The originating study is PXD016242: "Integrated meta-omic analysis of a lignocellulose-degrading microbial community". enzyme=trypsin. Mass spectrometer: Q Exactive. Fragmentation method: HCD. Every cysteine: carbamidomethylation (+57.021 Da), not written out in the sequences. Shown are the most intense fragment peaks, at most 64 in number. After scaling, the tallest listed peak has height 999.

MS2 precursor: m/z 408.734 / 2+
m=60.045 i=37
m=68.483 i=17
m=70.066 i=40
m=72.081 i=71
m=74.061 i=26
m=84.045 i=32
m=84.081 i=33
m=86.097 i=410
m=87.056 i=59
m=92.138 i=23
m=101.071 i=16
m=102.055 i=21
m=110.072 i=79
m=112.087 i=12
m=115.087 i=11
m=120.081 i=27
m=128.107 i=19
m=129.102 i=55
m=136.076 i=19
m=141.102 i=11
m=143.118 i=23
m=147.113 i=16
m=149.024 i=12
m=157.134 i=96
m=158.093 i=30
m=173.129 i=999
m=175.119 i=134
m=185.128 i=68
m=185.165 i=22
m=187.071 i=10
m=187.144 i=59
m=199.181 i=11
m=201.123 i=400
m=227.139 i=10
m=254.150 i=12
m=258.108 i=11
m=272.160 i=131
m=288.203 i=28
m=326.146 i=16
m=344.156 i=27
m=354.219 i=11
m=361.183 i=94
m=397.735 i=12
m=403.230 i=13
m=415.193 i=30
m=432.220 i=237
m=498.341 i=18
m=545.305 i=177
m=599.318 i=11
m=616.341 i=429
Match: SLALAGER - 99%
PTMs: none
Calculated monoisotopic mass: 815.4501 Da
Cleavages seen: 5 of 7
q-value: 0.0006
Source protein: Aminotransferase (Cthe_0580, A3DCY7)
Position in protein: 246-253
Taxon: Acetivibrio thermocellus
Precursor neutral mass: 815.453 Da
Ions assigned: {"173.129": "a2+", "616.341": "y6+", "86.097": "imm L/I", "201.123": "b2+", "432.220": "y4+", "545.305": "y5+", "175.119": "y1+", "272.160": "b3+", "157.134": "int(LA-CO)", "361.183": "y3+", "185.128": "int(LA)", "60.045": "a1+", "84.045": "imm E-H2O", "158.093": "y1-NH3+", "415.193": "y4-NH3+", "344.156": "y3-NH3+", "102.055": "imm E", "254.150": "b3-H2O+", "112.087": "imm R-NH3", "599.318": "y6-NH3+", "258.108": "int(AGE)", "187.071": "int(GE)"}